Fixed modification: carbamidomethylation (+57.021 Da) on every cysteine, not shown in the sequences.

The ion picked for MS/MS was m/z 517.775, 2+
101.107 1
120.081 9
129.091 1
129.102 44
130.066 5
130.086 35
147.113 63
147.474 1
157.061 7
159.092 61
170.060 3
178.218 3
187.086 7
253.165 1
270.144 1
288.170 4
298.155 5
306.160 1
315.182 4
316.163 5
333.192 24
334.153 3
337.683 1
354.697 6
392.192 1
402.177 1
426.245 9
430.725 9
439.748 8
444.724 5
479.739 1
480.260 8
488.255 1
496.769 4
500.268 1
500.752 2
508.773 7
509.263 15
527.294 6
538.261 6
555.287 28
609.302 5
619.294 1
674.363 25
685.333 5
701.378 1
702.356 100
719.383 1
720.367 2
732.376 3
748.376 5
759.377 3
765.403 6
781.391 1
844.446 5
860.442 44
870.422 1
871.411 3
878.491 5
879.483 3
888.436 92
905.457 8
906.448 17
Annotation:
m/z 147.113: y1 +K
m/z 333.192: y2 +W
m/z 480.260: y3 +F
m/z 609.302: y4 +E
m/z 765.403: y5 +R
m/z 878.491: y6 +L
m/z 439.748: y6++
m/z 157.061: b1 +(+42.01)-N
m/z 270.144: b2 +L
m/z 426.245: b3 +R
m/z 555.287: b4 +E
m/z 702.356: b5 +F
m/z 888.436: b6 +W
m/z 444.724: b6++
m/z 129.102: y1-H2O
m/z 130.086: y1-NH3
m/z 315.182: y2-H2O
m/z 316.163: y2-NH3
m/z 748.376: y5-NH3
m/z 538.261: b4-NH3
m/z 685.333: b5-NH3
m/z 870.422: b6-H2O
m/z 871.411: b6-NH3
m/z 527.294: a4
m/z 674.363: a5
m/z 860.442: a6
m/z 508.773: parent-H2O++
m/z 509.263: parent-NH3++
m/z 306.160: internal-FW-CO
m/z 334.153: internal-FW
m/z 619.294: internal-REFW
m/z 101.107: imm. K
m/z 120.081: imm. F
m/z 159.092: imm. W
Putative peptide: (+42.01)-NLREFWK
Match probability: 90%
Calculated mass: 1033.5345 Da
Backbone bonds with an ion: 6 of 6
Order not fixed by the main ion series: none

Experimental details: For these measurements the instrument was Orbitrap Fusion ETD and fragmentation was done by HCD. The sample consists of synthetic peptides.